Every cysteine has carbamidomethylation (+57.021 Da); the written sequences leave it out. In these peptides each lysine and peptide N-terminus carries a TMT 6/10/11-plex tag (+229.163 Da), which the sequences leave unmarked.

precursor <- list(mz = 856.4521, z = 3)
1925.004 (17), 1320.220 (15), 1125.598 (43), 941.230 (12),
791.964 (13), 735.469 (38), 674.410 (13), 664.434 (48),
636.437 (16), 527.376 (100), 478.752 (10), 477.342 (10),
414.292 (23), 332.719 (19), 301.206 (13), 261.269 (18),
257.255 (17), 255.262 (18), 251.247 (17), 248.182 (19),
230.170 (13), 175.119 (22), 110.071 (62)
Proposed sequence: ALLHAPTGSYSDGQEHSISLVR (confidence 90%)
Modifications: only the fixed ones
Elemental formula: C109[13C]4H180N31[15N]O36
Calculated monoisotopic mass: 2566.3343 Da
Precursor mass error: +0.1 ppm
Intensity explained: 71%
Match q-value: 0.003
Species: Mus musculus
Labelled peaks: 527.376 is b3, 110.071 is Imm-H, 664.434 is b4, 1125.598 is y10, 735.469 is b5, 414.292 is b2, 175.119 is y1, 332.719 is b4++, 636.437 is a4, 674.410 is y6, 301.206 is b1, 230.170 is tag ion

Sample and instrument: Sample source (organism): Mus musculus. Sample conditions: material: small intestinal organoids. The proteins had been digested by trypsin. The instrument in this experiment was Orbitrap Exploris 480.